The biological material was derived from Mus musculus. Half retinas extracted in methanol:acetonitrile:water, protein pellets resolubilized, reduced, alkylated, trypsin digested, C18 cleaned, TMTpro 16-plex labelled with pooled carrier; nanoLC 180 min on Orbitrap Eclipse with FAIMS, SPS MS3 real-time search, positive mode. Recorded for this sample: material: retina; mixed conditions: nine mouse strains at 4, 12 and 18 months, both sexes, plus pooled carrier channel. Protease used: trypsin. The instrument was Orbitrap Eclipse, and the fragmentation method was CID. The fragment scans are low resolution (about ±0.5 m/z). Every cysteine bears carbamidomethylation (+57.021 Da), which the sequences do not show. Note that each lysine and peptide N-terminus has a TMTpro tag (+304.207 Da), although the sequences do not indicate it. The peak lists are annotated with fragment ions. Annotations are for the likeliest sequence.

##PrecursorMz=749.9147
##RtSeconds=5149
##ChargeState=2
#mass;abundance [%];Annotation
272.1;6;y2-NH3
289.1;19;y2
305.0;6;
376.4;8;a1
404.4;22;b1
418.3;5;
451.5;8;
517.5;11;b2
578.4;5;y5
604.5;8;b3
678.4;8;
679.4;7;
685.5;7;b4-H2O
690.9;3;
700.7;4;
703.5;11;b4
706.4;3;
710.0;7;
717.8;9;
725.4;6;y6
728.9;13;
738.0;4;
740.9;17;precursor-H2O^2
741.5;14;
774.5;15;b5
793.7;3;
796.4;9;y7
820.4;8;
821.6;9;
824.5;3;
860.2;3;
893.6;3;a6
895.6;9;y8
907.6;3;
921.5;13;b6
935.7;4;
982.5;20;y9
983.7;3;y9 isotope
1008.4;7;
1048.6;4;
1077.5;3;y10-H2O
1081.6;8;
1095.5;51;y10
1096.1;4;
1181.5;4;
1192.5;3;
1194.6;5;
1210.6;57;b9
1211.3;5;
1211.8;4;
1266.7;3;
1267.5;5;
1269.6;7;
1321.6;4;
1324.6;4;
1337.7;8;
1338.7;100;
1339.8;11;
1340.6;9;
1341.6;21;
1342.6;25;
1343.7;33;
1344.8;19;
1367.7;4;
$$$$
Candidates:
#1 VLSVAFSSDNR (almost certain)
Calculated monoisotopic mass: 1497.8112 Da
Intensity explained: 42%
Bonds covered: 7 of 10
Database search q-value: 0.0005
Source protein: Small ribosomal subunit protein RACK1 (Rack1, P68040)
Position in protein: 108-118
Organism: Mus musculus
Measured neutral mass: 1497.815 Da
Peptide ends: one end was not made by the enzyme